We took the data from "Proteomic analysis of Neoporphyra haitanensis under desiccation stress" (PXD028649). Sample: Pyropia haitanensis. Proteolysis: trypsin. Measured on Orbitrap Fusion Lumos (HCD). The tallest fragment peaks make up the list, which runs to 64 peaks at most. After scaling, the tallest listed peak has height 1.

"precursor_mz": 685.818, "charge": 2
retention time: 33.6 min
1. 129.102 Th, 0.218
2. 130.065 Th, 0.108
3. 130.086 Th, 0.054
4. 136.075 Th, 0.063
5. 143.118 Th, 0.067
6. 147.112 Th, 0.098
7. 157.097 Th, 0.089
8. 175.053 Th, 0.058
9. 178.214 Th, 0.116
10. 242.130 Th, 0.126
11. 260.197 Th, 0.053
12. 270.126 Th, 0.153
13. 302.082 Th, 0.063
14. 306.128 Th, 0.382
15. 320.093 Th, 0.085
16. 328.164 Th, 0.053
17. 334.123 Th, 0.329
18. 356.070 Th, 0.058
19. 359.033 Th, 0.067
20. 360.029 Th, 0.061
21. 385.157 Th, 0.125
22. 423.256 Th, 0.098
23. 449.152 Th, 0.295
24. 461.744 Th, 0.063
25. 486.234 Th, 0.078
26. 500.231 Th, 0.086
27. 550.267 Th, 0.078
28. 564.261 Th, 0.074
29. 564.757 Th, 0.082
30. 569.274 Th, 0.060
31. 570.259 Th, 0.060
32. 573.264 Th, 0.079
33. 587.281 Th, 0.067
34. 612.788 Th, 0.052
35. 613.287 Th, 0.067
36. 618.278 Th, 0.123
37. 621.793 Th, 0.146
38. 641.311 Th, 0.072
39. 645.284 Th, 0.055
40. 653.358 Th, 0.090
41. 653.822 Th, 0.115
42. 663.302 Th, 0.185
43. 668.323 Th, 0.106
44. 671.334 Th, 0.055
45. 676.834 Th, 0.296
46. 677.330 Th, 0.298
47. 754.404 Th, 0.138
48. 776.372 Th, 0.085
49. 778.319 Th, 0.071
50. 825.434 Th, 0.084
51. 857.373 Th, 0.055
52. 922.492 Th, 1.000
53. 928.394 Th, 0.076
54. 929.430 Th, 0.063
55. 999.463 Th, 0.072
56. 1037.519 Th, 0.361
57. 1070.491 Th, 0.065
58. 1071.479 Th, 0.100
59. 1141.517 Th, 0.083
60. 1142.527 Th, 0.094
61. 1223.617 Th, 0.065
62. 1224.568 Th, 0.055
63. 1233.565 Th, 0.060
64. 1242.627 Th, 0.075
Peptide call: M(ox)WDPATTEYIK
Probability correct: 98%
Modified residues: oxidation on M1 | Chemical formula: C62H91N13O20S | Backbone bonds with an ion: 9 of 10 | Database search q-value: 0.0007 | Measured neutral mass: 1369.621 Da | Stretches of unproven order: T7-E8
Peak assignments: {"129.102": "y1-18", "130.086": "y1-17", "136.075": "imm(Y)", "147.112": "y1", "260.197": "y2", "270.126": "b2-64", "306.128": "a2", "334.123": "b2", "423.256": "y3", "449.152": "b3", "461.744": "y8^2", "653.358": "y5", "653.822": "p-64^2", "663.302": "internal-PATTEY", "754.404": "y6", "825.434": "y7", "922.492": "y8", "1037.519": "y9", "1223.617": "y10"}